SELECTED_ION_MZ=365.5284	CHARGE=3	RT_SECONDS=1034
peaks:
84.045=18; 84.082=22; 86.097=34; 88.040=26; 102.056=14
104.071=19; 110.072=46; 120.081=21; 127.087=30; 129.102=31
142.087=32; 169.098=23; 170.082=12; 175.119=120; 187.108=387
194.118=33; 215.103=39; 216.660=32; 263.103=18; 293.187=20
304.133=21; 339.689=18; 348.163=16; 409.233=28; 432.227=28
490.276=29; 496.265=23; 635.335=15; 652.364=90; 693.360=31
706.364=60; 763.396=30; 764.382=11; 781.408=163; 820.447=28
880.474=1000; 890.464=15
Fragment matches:
175.119 y1+ +R
409.233 y3+ +PH
496.265 y4+ +S
652.364 y5+ +R
781.408 y6+ +E
880.474 y7+ +V
490.276 y8++ +V
215.103 b2+ +DV
635.335 y5-NH3+
763.396 y6-H2O+
764.382 y6-NH3+
432.227 y7-NH3++
88.040 a1+
187.108 a2+
84.045 Imm-E-H2O
102.056 Imm-E
110.072 Imm-H
Proposed peptide: DVVERSPHR, probability 99%
Modified residues: none | Theoretical neutral mass: 1093.5629 Da | Bond coverage: 7 of 8 | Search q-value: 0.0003 | Neutral mass: 1093.563 Da | Residues the ladder does not order: P7-H8

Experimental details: Sample from Homo sapiens. Conditions of this sample: extract: MHC class I immunoprecipitated peptides. Note that the peptides were measured with no protease digestion. The instrument in this experiment was orbitrap.